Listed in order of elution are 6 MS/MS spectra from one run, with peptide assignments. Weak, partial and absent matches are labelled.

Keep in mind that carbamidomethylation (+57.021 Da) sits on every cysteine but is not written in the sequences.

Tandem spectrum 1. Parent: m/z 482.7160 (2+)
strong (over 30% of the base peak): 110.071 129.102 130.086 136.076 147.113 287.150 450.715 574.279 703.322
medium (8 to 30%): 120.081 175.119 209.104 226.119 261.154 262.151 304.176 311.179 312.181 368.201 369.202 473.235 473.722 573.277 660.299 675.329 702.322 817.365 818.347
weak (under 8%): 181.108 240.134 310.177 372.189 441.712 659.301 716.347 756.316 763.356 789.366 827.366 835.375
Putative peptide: HAMTM(ox)TEK [low, 55%]; HAM(ox)TMTEK [very low, 35%]
Localization is not certain.
Protein: Aconitase/3-isopropylmalate dehydratase large subunit alpha/beta/alpha domain-containing protein (AXG93_1783s1150, A0A176VF13)
Measured neutral mass: 963.417 Da
Ions assigned (first sequence):
y1	147.113
y6	756.316
y7	827.366
b2	209.104
y1-H2O	129.102
y1-NH3	130.086
a2	181.108
prec-CH4SO++	450.715
imm. H	110.071

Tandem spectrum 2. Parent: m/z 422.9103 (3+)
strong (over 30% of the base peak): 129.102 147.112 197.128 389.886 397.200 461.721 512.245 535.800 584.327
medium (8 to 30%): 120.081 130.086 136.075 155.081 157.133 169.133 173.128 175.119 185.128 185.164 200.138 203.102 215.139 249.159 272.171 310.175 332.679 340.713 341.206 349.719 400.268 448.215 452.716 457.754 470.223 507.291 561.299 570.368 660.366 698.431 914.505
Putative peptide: VPGVTDQGLKPR [very high, 99%]
Modifications: none
Calculated mass: 1265.7092 Da
Bonds covered: 9 of 11
Protein: 3-hydroxyacyl-CoA dehydrogenase (Mp_5g06190, A0AAF6BFH7)
Measured neutral mass: 1265.709 Da
Ions assigned:
y1	175.119
y2	272.171
y3	400.268
y5	570.368
y6	698.431
y6++	349.719
y8	914.505
y8++	457.754
y9++	507.291
y10++	535.800
y11++	584.327
y11+++	389.886
b2	197.128
y6-NH3++	341.206
a2	169.133
internal-PGVTD	470.223

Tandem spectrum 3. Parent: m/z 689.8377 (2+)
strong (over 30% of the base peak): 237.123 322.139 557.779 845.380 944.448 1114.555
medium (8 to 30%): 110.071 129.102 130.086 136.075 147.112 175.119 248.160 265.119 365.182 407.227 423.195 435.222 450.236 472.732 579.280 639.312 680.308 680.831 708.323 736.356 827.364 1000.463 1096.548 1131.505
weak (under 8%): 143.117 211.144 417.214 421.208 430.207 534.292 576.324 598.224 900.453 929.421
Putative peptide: TYGLVHEEAMTK [very high, 99%]
Modifications: none
Calculated mass: 1377.6599 Da
Bonds covered: 11 of 11
Measured neutral mass: 1377.661 Da
Ions assigned:
y1	147.112
y2	248.160
y4	450.236
y5	579.280
y6	708.323
y7	845.380
y7++	423.195
y8	944.448
y8++	472.732
y10	1114.555
y10++	557.779
y11++	639.312
b2	265.119
b3	322.139
b4	435.222
b5	534.292
b9	1000.463
b10	1131.505
y1-H2O	129.102
y1-NH3	130.086
y7-H2O	827.364
y10-H2O	1096.548
b4-H2O	417.214
a2	237.123
a4	407.227
prec-H2O++	680.831
imm. H	110.071
imm. Y	136.075

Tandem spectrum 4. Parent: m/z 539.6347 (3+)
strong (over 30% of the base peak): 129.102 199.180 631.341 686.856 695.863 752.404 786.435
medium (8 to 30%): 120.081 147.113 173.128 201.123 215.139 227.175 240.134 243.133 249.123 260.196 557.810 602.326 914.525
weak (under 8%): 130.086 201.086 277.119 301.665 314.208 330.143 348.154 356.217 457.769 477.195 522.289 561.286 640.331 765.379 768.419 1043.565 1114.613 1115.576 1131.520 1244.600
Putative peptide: IIEFAEKPKGDELK [very high, 99%]
Modifications: none
Calculated mass: 1615.8821 Da
Bonds covered: 10 of 13
Measured neutral mass: 1615.882 Da
Ions assigned:
y1	147.113
y2	260.196
y5	561.286
y7	786.435
y8	914.525
y8++	457.769
y9	1043.565
y9++	522.289
y10	1114.613
y10++	557.810
y11++	631.341
y12++	695.863
y13++	752.404
b2	227.175
b3	356.217
y1-H2O	129.102
y1-NH3	130.086
y7-H2O	768.419
y12-H2O++	686.856
a2	199.180
internal-AE	201.086
internal-IE-CO	215.139
internal-IE	243.133
internal-EF-CO	249.123
internal-EF	277.119
internal-EFA-H2O	330.143
internal-EFA	348.154
internal-EFAE	477.195
internal-PKGDEL	640.331
imm. F	120.081

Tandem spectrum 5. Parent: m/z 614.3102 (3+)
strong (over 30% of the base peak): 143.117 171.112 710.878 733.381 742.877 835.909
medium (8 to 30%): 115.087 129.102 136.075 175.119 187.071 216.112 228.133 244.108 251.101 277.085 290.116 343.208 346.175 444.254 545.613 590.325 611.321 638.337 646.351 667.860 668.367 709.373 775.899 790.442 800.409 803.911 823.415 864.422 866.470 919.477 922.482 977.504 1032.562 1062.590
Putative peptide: AVGEPM(ox)AHLESIASSAVR [high, 90%]
Modifications: oxidation on M6
Calculated mass: 1839.9149 Da
Bonds covered: 8 of 17
Measured neutral mass: 1839.909 Da
Ions assigned:
y1	175.119
y6	590.325
y8	790.442
y9	919.477
y10	1032.562
y14++	742.877
y16++	835.909
b2	171.112
b3	228.133
y14-CH4SO++	710.878
y16-CH4SO++	803.911
a2	143.117
internal-GE	187.071

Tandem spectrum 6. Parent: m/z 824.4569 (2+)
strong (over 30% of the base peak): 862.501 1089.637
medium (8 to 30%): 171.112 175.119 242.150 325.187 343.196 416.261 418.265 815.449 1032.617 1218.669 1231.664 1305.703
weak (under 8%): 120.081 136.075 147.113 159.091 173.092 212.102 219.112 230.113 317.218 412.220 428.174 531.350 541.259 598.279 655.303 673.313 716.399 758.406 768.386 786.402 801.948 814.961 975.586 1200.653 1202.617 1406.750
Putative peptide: LGATSEGGIPSFLTGLK [high, 90%]
Modifications: none
Calculated mass: 1646.8879 Da
Bonds covered: 12 of 16
Protein: Uncharacterized protein (Mp_5g00410, A0AAF6BDF8)
Measured neutral mass: 1646.899 Da
Ions assigned:
y1	147.113
y3	317.218
y4	418.265
y5	531.350
y8	862.501
y9	975.586
y10	1032.617
y11	1089.637
y12	1218.669
y13	1305.703
y14	1406.750
b2	171.112
b3	242.150
b4	343.196
b8	673.313
b9	786.402
y12-H2O	1200.653
b4-H2O	325.187
b5-H2O	412.220
b6-H2O	541.259
b7-H2O	598.279
b8-H2O	655.303
b9-H2O	768.386
a9	758.406
prec-H2O++	815.449
internal-AT	173.092
internal-GAT-H2O	212.102
internal-GAT	230.113
imm. F	120.081

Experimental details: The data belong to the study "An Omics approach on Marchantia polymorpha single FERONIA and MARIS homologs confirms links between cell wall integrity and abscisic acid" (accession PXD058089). Material from Marchantia polymorpha was analysed. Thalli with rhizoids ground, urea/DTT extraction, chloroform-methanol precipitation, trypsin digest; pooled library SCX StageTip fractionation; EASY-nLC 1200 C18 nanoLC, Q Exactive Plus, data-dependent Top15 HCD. Digestion was done with trypsin. Instrument: Q Exactive Plus (fragmentation by HCD).